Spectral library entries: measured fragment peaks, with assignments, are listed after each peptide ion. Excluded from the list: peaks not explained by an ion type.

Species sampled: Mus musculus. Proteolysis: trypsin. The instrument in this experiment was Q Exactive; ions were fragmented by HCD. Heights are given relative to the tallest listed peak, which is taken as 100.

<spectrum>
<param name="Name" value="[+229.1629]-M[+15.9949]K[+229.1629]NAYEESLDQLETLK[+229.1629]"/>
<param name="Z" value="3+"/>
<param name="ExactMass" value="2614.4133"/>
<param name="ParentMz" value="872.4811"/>
<mz_values>230.170 244.093 376.276 489.360 590.408 606.328 670.850 701.439 714.365 714.867 719.451 828.420 832.536 892.452 943.568 960.593 1075.622</mz_values>
<intensity_values>90 8 100 37 54 8 12 17 9 9 51 11 25 8 16 10 11</intensity_values>
<annotation>"intact tag" "internal DQ" "y1" "y2" "y3" "b6²⁺" "b7²⁺" "y4-H2O" "b8²⁺" "b8²⁺ isotope" "y4" "b10²⁺" "y5" "b11²⁺" "y6-NH3" "y6" "y7"</annotation>
</spectrum>
Reliability: 0.99